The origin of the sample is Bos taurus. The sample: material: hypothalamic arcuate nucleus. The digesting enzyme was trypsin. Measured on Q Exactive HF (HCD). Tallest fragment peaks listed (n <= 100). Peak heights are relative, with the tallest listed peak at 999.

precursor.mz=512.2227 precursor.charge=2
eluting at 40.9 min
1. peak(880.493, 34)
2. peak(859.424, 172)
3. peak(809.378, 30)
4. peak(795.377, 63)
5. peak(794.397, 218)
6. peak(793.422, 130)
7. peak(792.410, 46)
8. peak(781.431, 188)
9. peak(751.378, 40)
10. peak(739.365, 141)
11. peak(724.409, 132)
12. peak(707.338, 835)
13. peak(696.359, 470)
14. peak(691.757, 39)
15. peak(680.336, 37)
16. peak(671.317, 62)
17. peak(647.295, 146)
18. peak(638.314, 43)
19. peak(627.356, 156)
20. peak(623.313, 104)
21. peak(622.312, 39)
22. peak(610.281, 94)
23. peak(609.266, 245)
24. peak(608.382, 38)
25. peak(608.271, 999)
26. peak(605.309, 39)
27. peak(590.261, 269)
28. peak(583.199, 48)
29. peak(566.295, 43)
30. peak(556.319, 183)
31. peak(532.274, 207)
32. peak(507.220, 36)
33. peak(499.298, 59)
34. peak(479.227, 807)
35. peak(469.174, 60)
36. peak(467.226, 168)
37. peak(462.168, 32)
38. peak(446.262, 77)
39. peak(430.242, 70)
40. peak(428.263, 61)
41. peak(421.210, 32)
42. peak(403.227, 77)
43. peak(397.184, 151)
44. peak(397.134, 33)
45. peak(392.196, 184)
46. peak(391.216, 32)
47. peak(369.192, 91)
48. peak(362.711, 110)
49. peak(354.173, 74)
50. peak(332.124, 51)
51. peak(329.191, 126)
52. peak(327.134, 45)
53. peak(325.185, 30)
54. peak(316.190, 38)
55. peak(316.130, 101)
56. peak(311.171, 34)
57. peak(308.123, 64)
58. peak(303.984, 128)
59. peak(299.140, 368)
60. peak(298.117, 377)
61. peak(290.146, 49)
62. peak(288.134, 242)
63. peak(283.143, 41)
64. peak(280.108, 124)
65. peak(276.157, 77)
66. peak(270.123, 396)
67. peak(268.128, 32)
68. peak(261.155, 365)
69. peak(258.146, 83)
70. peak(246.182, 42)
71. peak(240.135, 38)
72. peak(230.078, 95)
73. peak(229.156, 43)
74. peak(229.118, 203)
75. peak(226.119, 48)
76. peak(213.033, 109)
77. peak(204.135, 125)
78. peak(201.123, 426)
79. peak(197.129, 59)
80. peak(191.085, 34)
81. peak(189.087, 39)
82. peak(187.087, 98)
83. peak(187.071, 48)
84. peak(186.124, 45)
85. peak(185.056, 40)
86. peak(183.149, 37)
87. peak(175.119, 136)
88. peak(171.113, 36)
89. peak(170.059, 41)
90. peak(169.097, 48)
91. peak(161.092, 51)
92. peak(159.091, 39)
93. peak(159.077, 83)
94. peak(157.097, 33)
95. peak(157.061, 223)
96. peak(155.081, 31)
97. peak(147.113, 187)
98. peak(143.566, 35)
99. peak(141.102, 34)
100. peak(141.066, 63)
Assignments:
175.12	y_1+ +R
290.15	y_2+ +D
403.23	y_3+ +L
532.27	y_4+ +E
647.30	y_5+ +D
230.08	b_2+ +DN
Top hit: DNFDELDR (good)
Calculated mass: 1022.4305 Da
Error: +0.3 ppm
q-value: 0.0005
Source protein: Tubulin gamma-2 chain (TUBG2, Q32KM1)
Location: 416-423
Precursor neutral mass: 1022.431 Da
Residues whose order the peaks leave open: D1-N2